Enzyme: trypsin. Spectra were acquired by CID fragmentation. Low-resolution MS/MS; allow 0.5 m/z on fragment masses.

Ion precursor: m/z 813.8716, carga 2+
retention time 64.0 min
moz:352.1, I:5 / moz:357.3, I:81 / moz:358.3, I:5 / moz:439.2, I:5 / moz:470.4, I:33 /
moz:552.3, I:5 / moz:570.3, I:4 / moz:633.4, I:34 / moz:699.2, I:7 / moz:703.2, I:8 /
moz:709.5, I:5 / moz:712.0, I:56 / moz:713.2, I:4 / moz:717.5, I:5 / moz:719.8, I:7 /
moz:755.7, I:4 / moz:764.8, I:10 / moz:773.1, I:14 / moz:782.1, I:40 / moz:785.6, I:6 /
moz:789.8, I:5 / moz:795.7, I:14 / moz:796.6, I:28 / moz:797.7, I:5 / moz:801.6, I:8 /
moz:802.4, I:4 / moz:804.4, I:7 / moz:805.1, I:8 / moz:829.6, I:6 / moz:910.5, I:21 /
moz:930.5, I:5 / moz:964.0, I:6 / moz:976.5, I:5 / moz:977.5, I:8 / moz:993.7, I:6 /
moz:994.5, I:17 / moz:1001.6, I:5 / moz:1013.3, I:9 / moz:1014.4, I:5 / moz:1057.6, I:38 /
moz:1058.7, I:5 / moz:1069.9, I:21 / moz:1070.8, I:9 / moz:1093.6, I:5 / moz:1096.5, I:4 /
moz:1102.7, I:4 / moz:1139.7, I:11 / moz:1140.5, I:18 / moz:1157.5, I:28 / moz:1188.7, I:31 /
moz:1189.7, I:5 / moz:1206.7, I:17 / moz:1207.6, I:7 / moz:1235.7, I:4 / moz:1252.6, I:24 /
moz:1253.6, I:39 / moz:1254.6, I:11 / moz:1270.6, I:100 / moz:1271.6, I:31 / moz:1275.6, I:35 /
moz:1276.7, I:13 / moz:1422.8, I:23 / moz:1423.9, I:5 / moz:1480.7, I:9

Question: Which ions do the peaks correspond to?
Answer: y3 +PLK (357.3), y4 +L (470.4), y5 +Y (633.4), y6 +Y (796.6), y7 +N (910.5), y8 +M[Oxidation] (1057.6), y9 +M (1188.7), y10 +S (1275.6), y11 +F (1422.8), y11++ (712.0), y12++ +M[Oxidation] (785.6), b3 +GM[Oxidation]F (352.1), b4 +S (439.2), b5 +M (570.3), b8 +M[Oxidation]NY (994.5), b9 +Y (1157.5), b10 +L (1270.6), b12 +PL (1480.7), b5-H2O (552.3), b8-H2O (976.5), b10-H2O (1252.6), precursor-H2O++ (805.1), y3 isotope (358.3), y6 isotope (797.7), y8 isotope (1058.7), y9 isotope (1189.7), b10 isotope (1271.6), y10 isotope (1276.7), y11 isotope (1423.9)

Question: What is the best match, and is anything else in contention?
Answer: {"GM[Oxidation]FSMM[Oxidation]NYYLPLK": 0.99}

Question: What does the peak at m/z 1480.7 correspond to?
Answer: m/z 1480.7: b12, the first 12 residues (GMFSMMNYYLPL), charge 1+.

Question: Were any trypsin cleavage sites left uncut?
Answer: Missed cleavages: none.

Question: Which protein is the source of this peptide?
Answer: Phosphoenolpyruvate carboxykinase (ATP) (pckA, A0A1M6AEM9, Butyrivibrio fibrisolvens), residues 207 to 219 (shared; other genes: 2).

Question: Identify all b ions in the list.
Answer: b3, b4, b5, b8, b9, b10 and b12.